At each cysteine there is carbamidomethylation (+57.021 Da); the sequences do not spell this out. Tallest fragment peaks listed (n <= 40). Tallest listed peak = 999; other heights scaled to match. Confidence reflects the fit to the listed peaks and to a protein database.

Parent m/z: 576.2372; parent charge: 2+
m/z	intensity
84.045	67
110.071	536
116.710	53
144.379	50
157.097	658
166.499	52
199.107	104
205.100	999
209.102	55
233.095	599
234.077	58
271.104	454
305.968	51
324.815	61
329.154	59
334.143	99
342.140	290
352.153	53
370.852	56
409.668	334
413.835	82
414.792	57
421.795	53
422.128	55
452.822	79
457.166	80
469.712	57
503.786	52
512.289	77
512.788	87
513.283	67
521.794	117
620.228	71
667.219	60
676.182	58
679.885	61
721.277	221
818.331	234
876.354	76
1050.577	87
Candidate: TMTPTYDAHD - 99%
Molecular formula: C48H70N12O19S; Calculated mass: 1150.4601 Da; Backbone bonds with an ion: 7 of 9; Protein: Fermitin family homolog 2 (FERMT2, Q96AC1); Location: 188-197; Neutral mass: 1150.460 Da
Identified fragments:
271.104  y2
342.140  y3
457.166  y4
620.228  y5
721.277  y6
818.331  y7
409.668  y7(2+)
233.095  b2
334.143  b3
205.100  a2
199.107  internal TP
209.102  internal AH
110.071  immonium H

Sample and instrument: The sample material stems from Homo sapiens. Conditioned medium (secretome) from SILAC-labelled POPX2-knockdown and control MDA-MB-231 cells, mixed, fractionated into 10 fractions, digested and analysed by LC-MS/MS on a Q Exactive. Conditions of this sample: strain: MDA-MB-231; material: conditioned medium (secretome); method: SILAC, Q Exactive. Precursor fragmentation: HCD.